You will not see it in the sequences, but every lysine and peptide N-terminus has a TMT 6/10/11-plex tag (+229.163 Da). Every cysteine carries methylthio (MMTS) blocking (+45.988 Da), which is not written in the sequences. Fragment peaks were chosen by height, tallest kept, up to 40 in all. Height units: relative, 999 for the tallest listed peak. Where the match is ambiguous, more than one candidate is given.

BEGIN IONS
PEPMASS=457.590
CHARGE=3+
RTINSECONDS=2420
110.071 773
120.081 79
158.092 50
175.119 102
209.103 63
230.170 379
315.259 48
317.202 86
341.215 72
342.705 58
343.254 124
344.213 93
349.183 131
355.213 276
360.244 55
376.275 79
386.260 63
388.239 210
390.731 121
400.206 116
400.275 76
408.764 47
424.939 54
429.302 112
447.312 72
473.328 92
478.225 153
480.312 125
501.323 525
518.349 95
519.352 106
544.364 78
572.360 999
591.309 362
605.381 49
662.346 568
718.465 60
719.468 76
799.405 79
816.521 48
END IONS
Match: SALAHALQ[Deamidated]SSR [very high]
Mods: deamidation on Q8; Elemental formula: C55[13C]4H100N17[15N]O19; Share of listed intensity explained: 77%; Measured neutral mass: 1369.748 Da; Residues the ladder does not order: none
Fragment annotation:
| m/z | ion |
|---|---|
| 572.360 | b4 |
| 110.071 | H immonium |
| 662.346 | y6 |
| 501.323 | b3 |
| 230.170 | intact tag |
| 591.309 | y5 |
| 355.213 | b5^2+ |
| 388.239 | b2 |
| 478.225 | y4 |
| 349.183 | y3 |
| 390.731 | b6^2+ |
| 400.206 | y7^2+ |
| 175.119 | y1 |
| 473.328 | a3 |
| 317.202 | b1 |
| 799.405 | y7 |
| 544.364 | a4 |
| 209.103 | internal AH |
| 360.244 | a2 |
| 158.092 | y1-NH3 |

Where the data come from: This sample is of Mus musculus origin. The sample: strain: C57BL/6J; material: quadriceps muscle; extract: TiO2 phosphopeptide enrichment (acetyl-lysine flow-through); sex: female; mixed groups: young, aged, aged + Corylin, pooled reference. Digestion enzyme: trypsin. Measurements were performed with Orbitrap Fusion Lumos as the instrument.